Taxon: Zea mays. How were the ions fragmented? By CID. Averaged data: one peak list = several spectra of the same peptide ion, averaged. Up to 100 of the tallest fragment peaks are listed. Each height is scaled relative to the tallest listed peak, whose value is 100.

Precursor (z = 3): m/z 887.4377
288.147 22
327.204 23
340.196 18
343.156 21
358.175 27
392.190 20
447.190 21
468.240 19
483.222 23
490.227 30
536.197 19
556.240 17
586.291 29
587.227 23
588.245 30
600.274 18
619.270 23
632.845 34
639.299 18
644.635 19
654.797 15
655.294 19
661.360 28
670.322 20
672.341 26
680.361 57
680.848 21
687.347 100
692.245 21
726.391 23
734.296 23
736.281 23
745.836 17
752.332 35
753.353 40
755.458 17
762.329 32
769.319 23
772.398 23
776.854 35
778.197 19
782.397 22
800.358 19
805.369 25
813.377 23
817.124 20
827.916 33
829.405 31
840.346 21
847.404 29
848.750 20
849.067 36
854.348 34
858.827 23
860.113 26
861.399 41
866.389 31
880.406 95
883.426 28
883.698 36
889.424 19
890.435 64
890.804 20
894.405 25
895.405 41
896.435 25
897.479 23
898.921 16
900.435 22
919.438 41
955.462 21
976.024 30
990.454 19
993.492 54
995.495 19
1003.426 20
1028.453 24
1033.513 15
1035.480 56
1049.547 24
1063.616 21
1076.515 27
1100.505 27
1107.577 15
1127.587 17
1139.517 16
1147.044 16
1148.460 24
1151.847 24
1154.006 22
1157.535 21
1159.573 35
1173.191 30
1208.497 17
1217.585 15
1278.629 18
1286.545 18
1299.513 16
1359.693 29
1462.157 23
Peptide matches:
  AAEAFEDPGLVGMPQINGTTALSNTR (90%)
Modified residues: none
Theoretical neutral mass: 2659.2912 Da
Bonds covered: 6 of 25
Order not shown by the fragments: A1-A4, P8-G12, M13-T20, A21-R26
Identified fragments: 661.360 = y6, 1159.573 = y22^2, 343.156 = b4, 490.227 = b5, 619.270 = b6, 734.296 = b7, 1157.535 = b12